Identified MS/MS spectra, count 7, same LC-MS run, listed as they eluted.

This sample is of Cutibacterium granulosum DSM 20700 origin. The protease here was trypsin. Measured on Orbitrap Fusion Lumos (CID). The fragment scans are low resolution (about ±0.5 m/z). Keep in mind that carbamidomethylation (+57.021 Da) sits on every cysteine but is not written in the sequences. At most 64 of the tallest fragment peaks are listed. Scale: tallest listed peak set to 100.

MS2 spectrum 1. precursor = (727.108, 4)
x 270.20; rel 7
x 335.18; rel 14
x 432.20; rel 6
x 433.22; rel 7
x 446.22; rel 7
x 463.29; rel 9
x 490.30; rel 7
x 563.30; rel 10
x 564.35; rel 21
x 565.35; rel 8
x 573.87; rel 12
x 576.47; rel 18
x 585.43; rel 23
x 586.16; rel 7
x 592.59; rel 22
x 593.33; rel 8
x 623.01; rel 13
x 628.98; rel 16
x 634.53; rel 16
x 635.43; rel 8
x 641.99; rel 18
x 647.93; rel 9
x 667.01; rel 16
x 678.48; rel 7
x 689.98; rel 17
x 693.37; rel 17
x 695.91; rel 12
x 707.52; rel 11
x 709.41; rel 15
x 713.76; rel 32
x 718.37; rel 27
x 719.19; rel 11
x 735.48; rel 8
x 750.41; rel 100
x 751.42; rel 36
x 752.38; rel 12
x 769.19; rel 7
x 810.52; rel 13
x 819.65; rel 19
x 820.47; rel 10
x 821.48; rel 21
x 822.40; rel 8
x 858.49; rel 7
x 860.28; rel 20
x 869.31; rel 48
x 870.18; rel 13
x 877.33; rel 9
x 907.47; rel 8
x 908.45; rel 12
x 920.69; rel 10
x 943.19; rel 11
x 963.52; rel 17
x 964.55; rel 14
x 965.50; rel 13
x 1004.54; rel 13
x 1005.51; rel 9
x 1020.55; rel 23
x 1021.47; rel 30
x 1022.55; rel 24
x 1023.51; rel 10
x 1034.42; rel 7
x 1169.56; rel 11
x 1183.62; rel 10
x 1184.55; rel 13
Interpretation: ATIGGRPVHVASQDFTVM(+15.99)GGSAGETQSTK, 99%
Formula: C121H197N37O44S
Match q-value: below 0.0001
Protein's organism: Cutibacterium granulosum
Measured neutral mass: 2904.403 Da
Ion assignments: 335.18 -> y3, 446.22 -> y4-NH3, 463.29 -> y4, 564.35 -> y5, 565.35 -> y5 iso1, 573.87 -> b12++, 585.43 -> y12++, 693.37 -> y6, 735.48 -> b8-NH3, 750.41 -> y7, 751.42 -> y7 iso1, 769.19 -> b15++, 810.52 -> b16-H2O++, 819.65 -> b16++, 821.48 -> y8, 822.40 -> y8 iso1, 869.31 -> b17++, 908.45 -> y9, 965.50 -> y10, 1004.54 -> y11-H2O, 1022.55 -> y11, 1023.51 -> y11 iso1, 1169.56 -> y12

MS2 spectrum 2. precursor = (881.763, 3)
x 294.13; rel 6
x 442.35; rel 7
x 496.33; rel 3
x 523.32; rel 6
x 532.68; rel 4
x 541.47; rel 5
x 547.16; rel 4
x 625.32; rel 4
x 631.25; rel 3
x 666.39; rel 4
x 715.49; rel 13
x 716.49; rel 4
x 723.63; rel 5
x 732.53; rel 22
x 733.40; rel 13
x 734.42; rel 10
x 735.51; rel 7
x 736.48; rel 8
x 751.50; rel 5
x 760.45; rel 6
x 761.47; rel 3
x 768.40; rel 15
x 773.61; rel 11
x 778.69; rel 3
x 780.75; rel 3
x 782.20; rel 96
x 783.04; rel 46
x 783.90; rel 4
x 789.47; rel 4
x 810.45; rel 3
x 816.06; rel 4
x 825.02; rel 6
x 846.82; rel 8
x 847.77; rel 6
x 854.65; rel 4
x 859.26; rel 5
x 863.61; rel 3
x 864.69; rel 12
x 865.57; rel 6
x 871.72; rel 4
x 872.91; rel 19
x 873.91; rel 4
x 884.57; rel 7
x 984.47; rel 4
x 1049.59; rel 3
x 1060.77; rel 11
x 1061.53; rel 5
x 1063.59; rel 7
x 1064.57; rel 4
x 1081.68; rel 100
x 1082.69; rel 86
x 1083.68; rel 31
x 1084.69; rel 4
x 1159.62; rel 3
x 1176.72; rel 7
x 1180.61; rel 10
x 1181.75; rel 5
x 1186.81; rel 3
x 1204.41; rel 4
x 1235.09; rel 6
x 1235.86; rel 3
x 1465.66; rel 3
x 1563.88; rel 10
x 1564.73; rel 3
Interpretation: HRPGPENMEWTQVPTPAPASGEVR, 90%
Formula: C114H175N35O36S
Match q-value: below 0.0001
Protein's organism: Cutibacterium granulosum
Measured neutral mass: 2642.267 Da
Ion assignments: 294.13 -> b2, 541.47 -> y11++, 715.49 -> y7, 716.49 -> y7 iso1, 732.53 -> b12++, 768.40 -> y8-H2O, 782.20 -> b13++, 984.47 -> y10, 1063.59 -> y11-H2O, 1064.57 -> y11-H2O iso1, 1081.68 -> y11, 1082.69 -> y11 iso1, 1180.61 -> y12, 1181.75 -> y12 iso1, 1235.09 -> b23++

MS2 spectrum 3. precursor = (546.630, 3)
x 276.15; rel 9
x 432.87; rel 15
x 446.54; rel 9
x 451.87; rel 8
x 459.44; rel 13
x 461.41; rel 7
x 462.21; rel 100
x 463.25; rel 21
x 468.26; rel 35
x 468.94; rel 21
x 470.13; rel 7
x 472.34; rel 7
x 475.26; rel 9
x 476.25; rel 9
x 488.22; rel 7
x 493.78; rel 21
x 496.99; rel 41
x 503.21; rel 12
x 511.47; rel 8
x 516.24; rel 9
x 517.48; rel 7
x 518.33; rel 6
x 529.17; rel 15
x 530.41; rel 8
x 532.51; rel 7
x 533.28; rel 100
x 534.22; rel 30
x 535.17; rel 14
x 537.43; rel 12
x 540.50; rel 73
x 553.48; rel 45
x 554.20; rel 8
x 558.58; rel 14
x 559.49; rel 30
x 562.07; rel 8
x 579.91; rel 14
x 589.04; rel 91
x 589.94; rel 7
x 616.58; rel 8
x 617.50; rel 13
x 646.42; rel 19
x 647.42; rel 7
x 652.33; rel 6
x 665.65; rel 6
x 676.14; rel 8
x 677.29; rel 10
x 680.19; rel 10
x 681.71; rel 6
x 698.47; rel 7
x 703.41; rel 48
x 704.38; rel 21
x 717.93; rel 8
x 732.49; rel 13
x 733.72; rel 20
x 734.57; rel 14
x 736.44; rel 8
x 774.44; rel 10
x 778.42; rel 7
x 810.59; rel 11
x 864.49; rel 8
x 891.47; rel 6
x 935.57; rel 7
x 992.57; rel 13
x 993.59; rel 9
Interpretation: ALAHLTEQAGLAWTR, 99%
Formula: C73H116N22O21
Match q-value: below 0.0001
Protein's organism: Cutibacterium granulosum
Measured neutral mass: 1636.868 Da
Ion assignments: 276.15 -> y2, 432.87 -> b8++, 451.87 -> y8++, 459.44 -> b9-H2O++, 462.21 -> y3, 463.25 -> y3 iso1, 468.26 -> b9++, 496.99 -> b10++, 516.24 -> y9++ or y4-NH3, 533.28 -> y4, 534.22 -> y4 iso1, 540.50 -> parent-H2O+++, 553.48 -> b11++, 579.91 -> b12-H2O++, 589.04 -> b12++, 646.42 -> y5, 647.42 -> y5 iso1, 703.41 -> y6, 704.38 -> y6 iso1, 732.49 -> b14++, 736.44 -> b7, 774.44 -> y7, 864.49 -> b8, 935.57 -> b9, 992.57 -> b10, 993.59 -> b10 iso1

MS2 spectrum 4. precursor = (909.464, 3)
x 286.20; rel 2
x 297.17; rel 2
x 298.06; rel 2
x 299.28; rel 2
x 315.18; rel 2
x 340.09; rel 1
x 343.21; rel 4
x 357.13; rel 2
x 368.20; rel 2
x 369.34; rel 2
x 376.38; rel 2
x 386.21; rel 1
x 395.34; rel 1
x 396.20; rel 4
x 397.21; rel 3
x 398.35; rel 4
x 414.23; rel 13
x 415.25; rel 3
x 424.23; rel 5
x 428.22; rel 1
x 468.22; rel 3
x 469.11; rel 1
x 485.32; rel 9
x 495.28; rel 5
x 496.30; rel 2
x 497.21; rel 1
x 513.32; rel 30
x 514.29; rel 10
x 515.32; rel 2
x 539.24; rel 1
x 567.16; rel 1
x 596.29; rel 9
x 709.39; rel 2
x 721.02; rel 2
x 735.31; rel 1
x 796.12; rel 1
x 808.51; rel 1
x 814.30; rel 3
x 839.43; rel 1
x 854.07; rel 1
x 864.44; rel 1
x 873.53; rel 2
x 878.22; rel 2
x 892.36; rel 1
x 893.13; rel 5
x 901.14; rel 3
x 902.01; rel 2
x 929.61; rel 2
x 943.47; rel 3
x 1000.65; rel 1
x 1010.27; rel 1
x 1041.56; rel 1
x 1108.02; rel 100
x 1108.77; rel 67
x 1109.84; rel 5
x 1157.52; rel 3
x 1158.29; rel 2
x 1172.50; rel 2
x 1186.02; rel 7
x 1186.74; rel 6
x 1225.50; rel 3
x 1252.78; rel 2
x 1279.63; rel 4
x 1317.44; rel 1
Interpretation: AVDAGVPVYAGTDAGGTIAHGQISTEIR, 90%
Formula: C117H188N34O41
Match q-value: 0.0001
Protein's organism: Cutibacterium granulosum
Measured neutral mass: 2725.370 Da
Ion assignments: 286.20 -> b3, 396.20 -> b5-H2O, 414.23 -> b5, 415.25 -> b5 iso1, 485.32 -> a6, 495.28 -> b6-H2O, 496.30 -> b6-H2O iso1, 513.32 -> b6, 514.29 -> b6 iso1, 943.47 -> b10, 1108.02 -> y22++, 1186.02 -> y24++

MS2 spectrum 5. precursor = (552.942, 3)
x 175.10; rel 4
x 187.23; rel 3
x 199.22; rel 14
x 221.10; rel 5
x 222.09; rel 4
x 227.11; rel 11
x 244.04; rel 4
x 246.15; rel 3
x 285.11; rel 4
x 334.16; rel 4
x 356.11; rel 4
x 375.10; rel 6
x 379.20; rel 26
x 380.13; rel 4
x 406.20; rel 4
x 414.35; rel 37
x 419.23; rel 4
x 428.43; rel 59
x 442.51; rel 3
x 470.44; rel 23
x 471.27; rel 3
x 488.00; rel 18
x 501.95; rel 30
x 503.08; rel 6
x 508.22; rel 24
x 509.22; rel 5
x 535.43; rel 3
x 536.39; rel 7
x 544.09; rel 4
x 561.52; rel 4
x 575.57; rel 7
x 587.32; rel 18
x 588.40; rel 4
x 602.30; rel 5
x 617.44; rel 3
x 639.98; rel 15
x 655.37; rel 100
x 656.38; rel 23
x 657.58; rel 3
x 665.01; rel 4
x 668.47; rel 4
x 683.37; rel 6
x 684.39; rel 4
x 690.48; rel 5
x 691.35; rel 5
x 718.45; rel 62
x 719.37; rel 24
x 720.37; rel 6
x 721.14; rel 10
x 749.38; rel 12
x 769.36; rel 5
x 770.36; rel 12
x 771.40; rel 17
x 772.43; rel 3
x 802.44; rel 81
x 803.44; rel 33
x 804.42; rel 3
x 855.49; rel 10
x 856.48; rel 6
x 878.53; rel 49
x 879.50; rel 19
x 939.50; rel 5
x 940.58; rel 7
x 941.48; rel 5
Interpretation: SRVPFMHFFEGFR, 99%
Formula: C79H109N21O17S
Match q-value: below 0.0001
Protein's organism: Cutibacterium granulosum
Measured neutral mass: 1655.804 Da
Ion assignments: 175.10 -> y1, 227.11 -> b2-NH3, 379.20 -> y3, 380.13 -> y3 iso1, 428.43 -> b7++, 470.44 -> y7++, 501.95 -> b8++, 508.22 -> y4, 509.22 -> y4 iso1, 587.32 -> b5, 588.40 -> b5 iso1, 639.98 -> b10++, 655.37 -> y5, 656.38 -> y5 iso1, 668.47 -> b11++, 718.45 -> b6, 719.37 -> b6 iso1, 802.44 -> y6, 803.44 -> y6 iso1, 855.49 -> b7, 856.48 -> b7 iso1, 939.50 -> y7

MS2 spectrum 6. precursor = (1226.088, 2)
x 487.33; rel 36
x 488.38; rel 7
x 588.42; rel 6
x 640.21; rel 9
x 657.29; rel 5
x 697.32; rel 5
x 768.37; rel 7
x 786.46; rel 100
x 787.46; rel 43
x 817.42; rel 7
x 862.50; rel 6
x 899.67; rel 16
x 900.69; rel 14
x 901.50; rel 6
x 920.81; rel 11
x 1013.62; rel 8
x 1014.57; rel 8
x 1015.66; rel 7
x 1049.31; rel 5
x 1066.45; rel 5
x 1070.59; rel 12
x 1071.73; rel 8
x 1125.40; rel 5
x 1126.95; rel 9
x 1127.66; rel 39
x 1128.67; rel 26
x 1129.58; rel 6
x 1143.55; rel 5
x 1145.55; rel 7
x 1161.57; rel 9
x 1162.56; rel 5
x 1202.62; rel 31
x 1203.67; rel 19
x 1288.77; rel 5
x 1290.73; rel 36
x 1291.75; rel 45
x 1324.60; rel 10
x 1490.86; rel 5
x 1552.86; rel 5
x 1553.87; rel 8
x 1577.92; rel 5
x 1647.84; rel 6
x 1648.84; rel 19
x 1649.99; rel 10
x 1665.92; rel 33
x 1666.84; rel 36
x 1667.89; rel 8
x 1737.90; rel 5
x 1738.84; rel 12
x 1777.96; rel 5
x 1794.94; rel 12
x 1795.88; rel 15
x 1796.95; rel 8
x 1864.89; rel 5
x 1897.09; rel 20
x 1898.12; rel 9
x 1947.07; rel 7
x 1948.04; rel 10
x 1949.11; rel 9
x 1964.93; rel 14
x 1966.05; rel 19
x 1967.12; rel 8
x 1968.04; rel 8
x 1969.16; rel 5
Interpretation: AEVANATGCSSIYGGNLPTTPWGK, 99%
Formula: C106H163N29O36S
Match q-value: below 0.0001
Measured neutral mass: 2450.161 Da
Ion assignments: 487.33 -> y4, 488.38 -> y4 iso1, 588.42 -> y5, 640.21 -> b7-NH3, 657.29 -> b7, 697.32 -> b8-NH3, 768.37 -> y7-H2O, 786.46 -> y7, 787.46 -> y7 iso1, 899.67 -> y8, 1013.62 -> y9, 1070.59 -> y10, 1071.73 -> y10 iso1, 1127.66 -> y11, 1128.67 -> y11 iso1, 1143.55 -> b12-H2O, 1161.57 -> b12, 1162.56 -> b12 iso1, 1290.73 -> y12, 1324.60 -> b13, 1490.86 -> y14, 1552.86 -> b16, 1577.92 -> y15, 1647.84 -> b17-H2O, 1648.84 -> b17-NH3, 1649.99 -> b17-NH3 iso1, 1665.92 -> b17, 1666.84 -> b17 iso1, 1737.90 -> y16, 1777.96 -> y17-NH3, 1794.94 -> y17, 1795.88 -> y17 iso1, 1947.07 -> b20-H2O, 1948.04 -> b20-NH3, 1949.11 -> b20-NH3 iso1, 1964.93 -> b20, 1966.05 -> b20 iso1

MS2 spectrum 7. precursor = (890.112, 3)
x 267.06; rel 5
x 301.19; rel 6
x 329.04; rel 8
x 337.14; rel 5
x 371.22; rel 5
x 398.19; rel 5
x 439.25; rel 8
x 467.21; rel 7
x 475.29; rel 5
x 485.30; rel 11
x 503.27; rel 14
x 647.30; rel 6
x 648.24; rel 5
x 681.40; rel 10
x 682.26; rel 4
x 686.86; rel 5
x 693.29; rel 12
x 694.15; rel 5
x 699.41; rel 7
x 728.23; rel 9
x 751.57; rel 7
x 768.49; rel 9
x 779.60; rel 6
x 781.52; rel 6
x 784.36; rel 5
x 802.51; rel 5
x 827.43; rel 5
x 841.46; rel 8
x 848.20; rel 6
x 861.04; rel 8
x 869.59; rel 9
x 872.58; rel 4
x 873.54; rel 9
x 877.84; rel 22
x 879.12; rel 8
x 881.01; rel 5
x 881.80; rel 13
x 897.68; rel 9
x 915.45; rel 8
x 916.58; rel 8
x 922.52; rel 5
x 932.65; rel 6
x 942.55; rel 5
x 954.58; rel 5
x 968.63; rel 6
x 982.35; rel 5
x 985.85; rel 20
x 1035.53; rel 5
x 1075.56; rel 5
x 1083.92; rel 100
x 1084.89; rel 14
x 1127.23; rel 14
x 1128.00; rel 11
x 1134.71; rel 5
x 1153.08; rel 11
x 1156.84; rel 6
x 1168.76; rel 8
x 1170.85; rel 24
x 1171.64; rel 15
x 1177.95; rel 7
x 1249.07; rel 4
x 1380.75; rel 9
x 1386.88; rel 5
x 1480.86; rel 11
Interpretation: GTGLSSPVSEPVGDPASQAEYLTHLR, 90%
Formula: C115H182N32O41
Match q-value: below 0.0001
Measured neutral mass: 2667.314 Da
Ion assignments: 329.04 -> b4, 398.19 -> b5-H2O, 475.29 -> a6, 485.30 -> b6-H2O, 503.27 -> b6, 681.40 -> b8-H2O, 682.26 -> b8-H2O iso1, 693.29 -> y12++, 699.41 -> b8, 768.49 -> b9-H2O, 779.60 -> y14++, 784.36 -> y6-H2O, 802.51 -> y6, 869.59 -> b19++, 877.84 -> y16++, 915.45 -> b10, 985.85 -> y18++, 1083.92 -> y20++, 1127.23 -> y21++, 1168.76 -> b13, 1170.85 -> y22++, 1380.75 -> b15